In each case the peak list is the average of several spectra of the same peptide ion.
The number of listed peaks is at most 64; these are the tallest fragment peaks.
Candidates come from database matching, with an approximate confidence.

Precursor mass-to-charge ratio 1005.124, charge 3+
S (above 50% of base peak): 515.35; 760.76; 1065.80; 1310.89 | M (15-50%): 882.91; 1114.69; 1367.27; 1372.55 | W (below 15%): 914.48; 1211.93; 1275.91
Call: [+28.0313]-K[+28.0313]LPVYEPSLS[+79.9663]EDEEDSGSERDNPEK[+28.0313]
Est. probability: 0.15
Alternative assignments: [+28.0313]-K[+28.0313]LPVYEPSLSEDEEDS[+79.9663]GSERDNPEK[+28.0313] (confidence 0.15); [+28.0313]-K[+28.0313]LPVYEPSLSEDEEDSGS[+79.9663]ERDNPEK[+28.0313] (confidence 0.15); [+28.0313]-K[+28.0313]LPVYEPS[+79.9663]LSEDEEDSGSERDNPEK[+28.0313] (confidence 0.10)
The peaks do not settle the modification site.
Assigned peaks (top candidate):
515.35 → y4
760.76 → y13^2+
914.48 → b24-H3PO4^3+
1114.69 → y19^2+ or b19^2+
1211.93 → y21-H3PO4^2+
1372.55 → y12-H2O

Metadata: The analysed material came from Arabidopsis thaliana. The fragmentation method was CID. Fragment masses are of low resolution, good to about 0.5 m/z.